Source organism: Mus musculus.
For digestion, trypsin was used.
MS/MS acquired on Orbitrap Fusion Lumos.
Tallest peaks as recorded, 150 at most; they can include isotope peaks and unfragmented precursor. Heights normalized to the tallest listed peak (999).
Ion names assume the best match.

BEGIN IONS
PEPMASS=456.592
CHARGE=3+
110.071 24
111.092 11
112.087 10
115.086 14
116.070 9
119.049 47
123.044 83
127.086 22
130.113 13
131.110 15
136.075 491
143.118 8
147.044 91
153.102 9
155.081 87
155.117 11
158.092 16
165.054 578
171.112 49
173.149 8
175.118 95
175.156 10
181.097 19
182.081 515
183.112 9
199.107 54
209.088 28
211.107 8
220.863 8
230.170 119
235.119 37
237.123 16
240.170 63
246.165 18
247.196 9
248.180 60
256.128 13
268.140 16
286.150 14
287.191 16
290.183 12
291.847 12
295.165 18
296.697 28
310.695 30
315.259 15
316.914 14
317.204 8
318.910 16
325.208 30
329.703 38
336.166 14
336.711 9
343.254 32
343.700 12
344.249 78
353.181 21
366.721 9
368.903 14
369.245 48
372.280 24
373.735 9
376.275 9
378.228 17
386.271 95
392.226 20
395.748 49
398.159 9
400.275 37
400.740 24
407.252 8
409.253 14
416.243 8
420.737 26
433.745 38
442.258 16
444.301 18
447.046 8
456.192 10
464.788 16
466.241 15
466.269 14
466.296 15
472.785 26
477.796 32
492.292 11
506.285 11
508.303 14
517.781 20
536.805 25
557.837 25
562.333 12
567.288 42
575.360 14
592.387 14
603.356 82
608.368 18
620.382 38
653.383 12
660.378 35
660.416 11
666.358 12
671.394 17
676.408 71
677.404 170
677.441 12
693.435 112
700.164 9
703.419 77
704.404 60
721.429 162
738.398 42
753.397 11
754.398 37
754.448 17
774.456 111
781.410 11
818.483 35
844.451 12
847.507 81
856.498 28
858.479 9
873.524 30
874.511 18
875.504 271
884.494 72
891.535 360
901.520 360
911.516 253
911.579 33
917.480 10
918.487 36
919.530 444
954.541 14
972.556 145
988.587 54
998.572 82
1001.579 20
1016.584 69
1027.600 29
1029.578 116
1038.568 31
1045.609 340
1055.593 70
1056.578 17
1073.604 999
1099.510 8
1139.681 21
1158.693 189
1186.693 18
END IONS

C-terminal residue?
That is tyrosine (Y).

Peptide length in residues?
10 residues long.

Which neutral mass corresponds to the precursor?
Subtract 1.00728 from the m/z and multiply the result by 3: 1366.754 Da.

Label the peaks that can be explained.
y1 +Y: 182.081
y2 +I: 295.165
b1 +(tmt)-R: 386.271
b3 +PH: 620.382
b3^2: 310.695
b4 +T: 721.429
b5 +P: 818.483
b6 +T: 919.530
b7 +P: 1016.584
b8 +G: 1073.604
b9 +I: 1186.693
b2-17: 466.296
b3-17: 603.356
b4-18: 703.419
b4-17: 704.404
b5-18^2: 400.740
b6-18: 901.520
b7-18: 998.572
b8-18: 1055.593
b8-17: 1056.578
a3: 592.387
a4: 693.435
a6: 891.535
a7: 988.587
a8: 1045.609
a9: 1158.693
internal-PG-28: 127.086
internal-GI-28: 143.118
internal-PG: 155.081
internal-GI: 171.112
internal-TP-18: 181.097
internal-TP: 199.107
internal-PH: 235.119
internal-TPG: 256.128
internal-PHT: 336.166
internal-PTPG: 353.181
Imm-H: 110.071
Imm-R-17: 112.087
Imm-Y: 136.075
intact tag: 230.170

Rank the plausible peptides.
(tmt)-RPHTPTPGIY
Probability: 0.99
Other contenders: none close

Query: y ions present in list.
y1 and y2.

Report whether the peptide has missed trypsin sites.
None were missed.